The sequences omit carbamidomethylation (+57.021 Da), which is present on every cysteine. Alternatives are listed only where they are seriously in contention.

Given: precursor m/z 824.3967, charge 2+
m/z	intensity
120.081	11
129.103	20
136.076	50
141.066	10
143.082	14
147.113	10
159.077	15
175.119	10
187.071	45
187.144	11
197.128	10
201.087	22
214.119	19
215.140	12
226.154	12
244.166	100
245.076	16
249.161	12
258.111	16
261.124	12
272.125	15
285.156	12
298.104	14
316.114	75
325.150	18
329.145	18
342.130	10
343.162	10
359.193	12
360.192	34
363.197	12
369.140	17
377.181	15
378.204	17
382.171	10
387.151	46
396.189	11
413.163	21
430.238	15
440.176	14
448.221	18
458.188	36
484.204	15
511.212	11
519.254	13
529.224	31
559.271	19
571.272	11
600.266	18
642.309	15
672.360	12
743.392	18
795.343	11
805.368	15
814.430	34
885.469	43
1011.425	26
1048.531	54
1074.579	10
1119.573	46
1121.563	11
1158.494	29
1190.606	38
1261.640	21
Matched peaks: 129.103 -> y1-H2O, 136.076 -> imm(Y), 143.082 -> int AA, 147.113 -> y1, 159.077 -> a2, 187.071 -> b2, 201.087 -> int EA, 214.119 -> int AAA, 226.154 -> y2-H2O, 244.166 -> y2, 245.076 -> int DE, 272.125 -> int EAA, 285.156 -> int AAAA, 298.104 -> b3-H2O, 316.114 -> b3, 343.162 -> int EAAA, 359.193 -> y3, 369.140 -> b4-H2O, 377.181 -> int AAAY, 387.151 -> b4, 440.176 -> b5-H2O, 458.188 -> b5, 511.212 -> b6-H2O, 529.224 -> b6, 559.271 -> y5, 600.266 -> b7, 672.360 -> y6, 743.392 -> y7, 814.430 -> y8, 885.469 -> y9, 1048.531 -> y10, 1119.573 -> y11, 1190.606 -> y12, 1261.640 -> y13
Putative IDs:
1. ADEAAAAYAAALEADPK (99%)
Formula: C71H110N18O27
Calculated monoisotopic mass: 1646.7788 Da
Precursor error: +0.0 ppm
Matched intensity: 68%
Bond coverage: 14 of 16
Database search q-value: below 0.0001
Protein match: MJ0042 family finger-like domain/tetratricopeptide repeat protein (MXAN_1942, Q1DAZ3)
Position in protein: 1043-1059
Species: Myxococcus xanthus
Precursor neutral mass: 1646.779 Da

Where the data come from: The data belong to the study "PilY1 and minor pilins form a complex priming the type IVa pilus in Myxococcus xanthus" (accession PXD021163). Organism of origin: Myxococcus xanthus DK 1622. enzyme=trypsin. Mass spectrometer: Q Exactive.